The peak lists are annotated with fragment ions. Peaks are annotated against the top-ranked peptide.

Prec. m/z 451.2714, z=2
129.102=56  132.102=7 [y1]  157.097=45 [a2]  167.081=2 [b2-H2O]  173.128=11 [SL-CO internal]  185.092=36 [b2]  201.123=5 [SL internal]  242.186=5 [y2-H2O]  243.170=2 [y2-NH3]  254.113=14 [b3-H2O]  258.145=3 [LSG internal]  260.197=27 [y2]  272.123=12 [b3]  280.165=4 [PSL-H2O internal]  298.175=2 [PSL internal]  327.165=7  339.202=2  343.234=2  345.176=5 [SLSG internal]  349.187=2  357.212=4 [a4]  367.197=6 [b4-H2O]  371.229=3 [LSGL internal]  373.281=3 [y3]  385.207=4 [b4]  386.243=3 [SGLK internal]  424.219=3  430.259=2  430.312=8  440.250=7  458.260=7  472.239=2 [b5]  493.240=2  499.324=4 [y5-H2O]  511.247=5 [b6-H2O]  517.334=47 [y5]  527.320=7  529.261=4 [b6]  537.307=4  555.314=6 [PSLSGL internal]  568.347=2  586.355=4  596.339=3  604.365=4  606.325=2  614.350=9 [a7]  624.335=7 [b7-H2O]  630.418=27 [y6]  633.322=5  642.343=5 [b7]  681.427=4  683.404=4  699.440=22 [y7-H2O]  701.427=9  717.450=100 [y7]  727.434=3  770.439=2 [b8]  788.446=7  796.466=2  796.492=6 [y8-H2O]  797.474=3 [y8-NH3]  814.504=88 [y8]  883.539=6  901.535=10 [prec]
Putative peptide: SPSLSGLKL, confident
Modified residues: none
Chemical formula: C40H72N10O13
Calculated mass: 900.5280 Da
Precursor error: +0.2 ppm
Explained intensity: 77%
Backbone bonds with an ion: 8 of 8
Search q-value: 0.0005
Protein: DNA primase large subunit (PRIM2, P49643)
Protein positions: 170-178
Taxon: Homo sapiens
Precursor neutral mass: 900.528 Da
Order not fixed by the main ion series: none

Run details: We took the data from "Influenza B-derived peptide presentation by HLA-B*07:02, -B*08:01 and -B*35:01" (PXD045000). Derived from Homo sapiens. Conditions of this sample: strain: C1R.B*07:02; material: B-lymphoblastoid cells; genotype: transfected with HLA-B*07:02; treatment: uninfected; extract: HLA class I peptides immunopurified with W6/32 antibody; fraction: pool 2. Digestion protocol: none (no protease). Note that the instrument was Q Exactive.